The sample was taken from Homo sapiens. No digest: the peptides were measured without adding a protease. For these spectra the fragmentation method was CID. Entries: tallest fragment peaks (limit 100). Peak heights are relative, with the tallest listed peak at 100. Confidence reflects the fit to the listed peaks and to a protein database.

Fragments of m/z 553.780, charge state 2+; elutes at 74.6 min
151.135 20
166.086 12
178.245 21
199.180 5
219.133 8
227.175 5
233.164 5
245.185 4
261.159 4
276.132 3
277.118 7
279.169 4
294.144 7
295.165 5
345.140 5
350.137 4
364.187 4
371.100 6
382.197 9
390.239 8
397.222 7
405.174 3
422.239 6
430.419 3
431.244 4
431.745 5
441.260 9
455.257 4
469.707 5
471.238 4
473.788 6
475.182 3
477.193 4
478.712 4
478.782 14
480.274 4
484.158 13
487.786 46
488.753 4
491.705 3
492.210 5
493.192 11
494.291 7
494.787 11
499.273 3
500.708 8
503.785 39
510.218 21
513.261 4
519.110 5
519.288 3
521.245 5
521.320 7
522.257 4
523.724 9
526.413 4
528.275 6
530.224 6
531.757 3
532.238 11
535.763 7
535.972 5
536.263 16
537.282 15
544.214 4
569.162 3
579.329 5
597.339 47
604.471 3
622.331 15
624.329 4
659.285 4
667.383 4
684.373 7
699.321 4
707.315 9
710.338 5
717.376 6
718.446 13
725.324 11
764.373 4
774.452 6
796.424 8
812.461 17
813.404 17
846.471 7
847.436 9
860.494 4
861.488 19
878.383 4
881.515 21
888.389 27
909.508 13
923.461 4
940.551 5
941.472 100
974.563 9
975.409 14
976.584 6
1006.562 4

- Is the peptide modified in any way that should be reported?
  No.

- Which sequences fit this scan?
  1) IPWTVSEQF	0.99

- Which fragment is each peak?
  {"y1": 166.086, "y2-H2O": 276.132, "y2-NH3": 277.118, "y2": 294.144, "SEQ internal": 345.140, "b3": 397.222, "y3-H2O": 405.174, "y4-H2O": 492.210, "y4-NH3": 493.192, "y4": 510.218, "b5-H2O": 579.329, "b5": 597.339, "b6": 684.373, "y6": 710.338, "b7": 813.404, "b8-H2O": 923.461, "b8": 941.472}

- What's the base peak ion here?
  The m/z 941.472 peak is b8, meaning the first 8 residues (IPWTVSEQ), charge 1+.

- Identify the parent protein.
  RNA cytidine acetyltransferase (NAT10, Q9H0A0), residues 605 to 613.

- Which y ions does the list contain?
  y1, y2, y4 and y6.